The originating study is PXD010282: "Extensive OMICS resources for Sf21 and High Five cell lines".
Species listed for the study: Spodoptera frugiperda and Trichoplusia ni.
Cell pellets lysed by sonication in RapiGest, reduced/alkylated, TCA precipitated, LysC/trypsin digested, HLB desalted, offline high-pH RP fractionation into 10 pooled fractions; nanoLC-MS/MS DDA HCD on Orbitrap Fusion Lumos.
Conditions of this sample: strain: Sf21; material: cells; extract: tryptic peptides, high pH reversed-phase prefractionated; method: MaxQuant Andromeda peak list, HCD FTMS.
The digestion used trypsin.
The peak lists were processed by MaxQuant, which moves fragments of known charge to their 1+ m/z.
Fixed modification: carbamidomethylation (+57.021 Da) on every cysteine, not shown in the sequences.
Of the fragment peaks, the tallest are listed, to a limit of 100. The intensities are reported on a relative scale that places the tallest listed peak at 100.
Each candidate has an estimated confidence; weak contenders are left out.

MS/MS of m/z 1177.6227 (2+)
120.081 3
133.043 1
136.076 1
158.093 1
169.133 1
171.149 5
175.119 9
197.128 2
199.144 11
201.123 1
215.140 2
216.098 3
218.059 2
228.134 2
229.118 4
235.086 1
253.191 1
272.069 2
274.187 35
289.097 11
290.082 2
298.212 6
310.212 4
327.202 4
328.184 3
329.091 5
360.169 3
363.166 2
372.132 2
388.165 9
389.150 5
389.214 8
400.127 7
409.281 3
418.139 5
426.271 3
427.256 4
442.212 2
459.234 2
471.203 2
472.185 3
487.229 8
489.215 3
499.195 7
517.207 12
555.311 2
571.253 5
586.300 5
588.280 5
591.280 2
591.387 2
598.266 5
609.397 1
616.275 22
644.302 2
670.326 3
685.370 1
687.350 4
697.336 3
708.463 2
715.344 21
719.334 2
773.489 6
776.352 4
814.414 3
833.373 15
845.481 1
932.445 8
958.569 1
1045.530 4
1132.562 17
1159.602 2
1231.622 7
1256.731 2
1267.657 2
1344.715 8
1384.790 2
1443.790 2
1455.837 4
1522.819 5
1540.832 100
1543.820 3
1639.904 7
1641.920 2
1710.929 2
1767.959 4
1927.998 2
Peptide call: VVVECGAVPVLVSLVGGGASDDVR [0.99]
PTMs: only the fixed ones; Calculated monoisotopic mass: 2353.2311 Da; Precursor error: -0.1 ppm; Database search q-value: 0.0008; Protein: Importin subunit alpha (LOC118268141, A0A2H1WUS7); Observed mass: 2353.231 Da
Peak assignments: Imm-C(cam) at 133.04; y1-NH3 at 158.09; internal VP-CO at 169.13; a2 at 171.15; y1 at 175.12; internal VP at 197.13; b2 at 199.14; internal SL at 201.12; internal GAS at 216.10; internal CG at 218.06; internal GAV at 228.13; internal VE at 229.12; internal EC-H2O at 272.07; y2 at 274.19; internal CGA at 289.10; internal EC at 290.08; b3 at 298.21; internal PVL at 310.21; internal LVGG at 327.20; internal VVE at 328.18; internal CGAV at 388.17; internal VEC at 389.15; y3 at 389.21; internal VPVL at 409.28; internal ECGA at 418.14; b4 at 427.26; y5 at 591.28; internal PVLVSL at 609.40; b6 at 644.30; a7 at 687.35; b7-H2O at 697.34; b7 at 715.34; y7 at 719.33; y8 at 776.35; b8 at 814.41; y9 at 833.37; y10 at 932.45; y11 at 1045.53; y12 at 1132.56; y13 at 1231.62; y14 at 1344.72; y15 at 1443.79; y16-H2O at 1522.82; y16 at 1540.83; y17 at 1639.90; y18 at 1710.93; y19 at 1767.96; y20 at 1928.00